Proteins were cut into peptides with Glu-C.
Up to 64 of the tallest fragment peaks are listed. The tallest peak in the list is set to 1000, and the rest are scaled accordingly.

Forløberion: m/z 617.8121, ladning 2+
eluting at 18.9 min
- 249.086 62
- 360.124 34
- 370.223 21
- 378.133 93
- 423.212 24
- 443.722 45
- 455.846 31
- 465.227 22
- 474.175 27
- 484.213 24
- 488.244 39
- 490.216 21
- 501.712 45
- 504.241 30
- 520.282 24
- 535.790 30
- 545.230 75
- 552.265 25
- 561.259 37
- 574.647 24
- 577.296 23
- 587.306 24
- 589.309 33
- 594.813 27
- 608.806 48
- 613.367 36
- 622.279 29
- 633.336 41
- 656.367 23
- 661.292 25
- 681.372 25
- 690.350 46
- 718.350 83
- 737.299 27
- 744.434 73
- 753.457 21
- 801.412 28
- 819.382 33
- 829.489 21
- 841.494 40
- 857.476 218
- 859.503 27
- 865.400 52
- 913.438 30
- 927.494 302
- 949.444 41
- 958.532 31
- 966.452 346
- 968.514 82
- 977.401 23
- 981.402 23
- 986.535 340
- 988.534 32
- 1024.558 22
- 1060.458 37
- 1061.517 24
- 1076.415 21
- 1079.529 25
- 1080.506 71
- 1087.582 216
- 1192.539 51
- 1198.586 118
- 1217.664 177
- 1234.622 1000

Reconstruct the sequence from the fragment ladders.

In neutral form, the 2+ precursor at m/z 617.8121 has a mass of 1233.610 Da.

The y ions, taken from the C-terminus, build up from water plus a proton (19.018):
y ion 622.279: +603.261 = a stretch that the mass alone does not identify
y ion 737.299: +115.020 = D
y ion 865.400: +128.101 = K
y ion 966.452: +101.052 = T
y ion 1079.529: +113.077 = L/I
How far from the last y ion to MH+? 155.09 = L/I with the terminal +42.01

The b ladder begins at 1.007 (a proton) and is read from the N-terminus:
b ion 613.367: +612.360 = a stretch that the mass alone does not identify
b ion 857.476: +244.109 = maybe F + P, or L/I + M; order not shown
b ion 986.535: +129.059 = E
b ion 1087.582: +101.047 = T
Difference between MH+ less water and the last b ion: 129.02 = E

From these steps alone: [+42.0106]-LLTKD<244.109>ETE. I and L are not distinguished.

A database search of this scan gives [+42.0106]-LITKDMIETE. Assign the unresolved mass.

244.109 = MI (calculated 244.125)
Total: 1233.616 Da calculated, 1233.610 Da from the precursor.

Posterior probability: 85%
Ions assigned: 622.279 = y5 | 737.299 = y6 | 865.400 = y7 | 966.452 = y8 | 1079.529 = y9 | 613.367 = b5 | 857.476 = b7 | 986.535 = b8 | 1087.582 = b9 | 1061.517 = y9-H2O | 968.514 = b8-H2O | 829.489 = a7 | 958.532 = a8 | 608.806 = precursor-H2O²⁺